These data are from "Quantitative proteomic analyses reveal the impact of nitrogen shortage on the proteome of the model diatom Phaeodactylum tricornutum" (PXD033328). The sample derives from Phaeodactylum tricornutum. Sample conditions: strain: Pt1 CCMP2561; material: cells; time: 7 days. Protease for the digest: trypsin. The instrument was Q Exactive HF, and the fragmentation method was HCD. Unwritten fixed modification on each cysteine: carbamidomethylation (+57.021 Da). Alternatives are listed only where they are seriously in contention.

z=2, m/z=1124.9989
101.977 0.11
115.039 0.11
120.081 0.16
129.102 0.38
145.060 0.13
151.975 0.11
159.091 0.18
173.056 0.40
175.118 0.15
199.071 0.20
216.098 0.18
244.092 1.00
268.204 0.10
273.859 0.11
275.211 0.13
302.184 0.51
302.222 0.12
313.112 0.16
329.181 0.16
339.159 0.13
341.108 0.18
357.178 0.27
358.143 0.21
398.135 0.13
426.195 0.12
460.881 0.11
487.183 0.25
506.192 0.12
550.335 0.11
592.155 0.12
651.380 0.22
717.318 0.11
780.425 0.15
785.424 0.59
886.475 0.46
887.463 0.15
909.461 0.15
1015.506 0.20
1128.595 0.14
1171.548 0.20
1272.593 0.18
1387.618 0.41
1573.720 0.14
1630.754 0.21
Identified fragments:
  275.211 y2
  550.335 y4
  651.380 y5
  780.425 y6
  909.461 y7
  1171.548 y9
  1272.593 y10
  1387.618 y11
  1573.720 y12
  1630.754 y13
  173.056 b2
  244.092 b3
  357.178 b4
  129.102 y1-H2O
  145.060 a2
  216.098 a3
  329.181 a4
  120.081 immonium F
  159.091 immonium W
Possible peptides: {"N[+0.9840]GAIDFGWDTFDEETQFKK": "95%"}
Mods: deamidation on N1 | Formula: C102H141N23O35 | Monoisotopic mass: 2247.9960 Da | Explained intensity: 50% | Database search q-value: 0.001 | Measured neutral mass: 2247.983 Da